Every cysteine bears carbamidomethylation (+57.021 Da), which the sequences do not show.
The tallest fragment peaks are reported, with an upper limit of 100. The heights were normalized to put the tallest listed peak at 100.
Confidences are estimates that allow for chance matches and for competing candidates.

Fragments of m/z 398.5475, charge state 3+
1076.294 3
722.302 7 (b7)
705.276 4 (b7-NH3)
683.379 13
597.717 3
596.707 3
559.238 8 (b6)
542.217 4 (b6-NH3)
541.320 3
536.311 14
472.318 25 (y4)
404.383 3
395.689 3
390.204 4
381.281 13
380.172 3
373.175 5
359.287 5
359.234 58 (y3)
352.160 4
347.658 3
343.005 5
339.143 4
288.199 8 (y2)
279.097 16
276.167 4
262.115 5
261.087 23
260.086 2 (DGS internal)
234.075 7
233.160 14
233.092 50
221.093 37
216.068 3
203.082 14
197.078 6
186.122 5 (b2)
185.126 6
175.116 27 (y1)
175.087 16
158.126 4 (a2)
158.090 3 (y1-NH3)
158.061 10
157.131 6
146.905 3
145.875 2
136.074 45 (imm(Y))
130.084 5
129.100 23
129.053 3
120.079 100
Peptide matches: {"GKDGSNYIALR": "near certain, 99%"}
Modified residues: none
Calculated monoisotopic mass: 1192.6200 Da
Precursor mass error: +0.5 ppm
Matched intensity: 31%
Protein match: 20 kDa chaperonin, chloroplastic (CPN20, O65282)
Order not fixed by the main ion series: G1-K2, D3-N6

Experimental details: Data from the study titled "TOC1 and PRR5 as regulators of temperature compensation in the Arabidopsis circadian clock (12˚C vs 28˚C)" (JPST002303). Organism of origin: Arabidopsis thaliana. The protease used was trypsin. Acquisition: HCD on Orbitrap Exploris 480.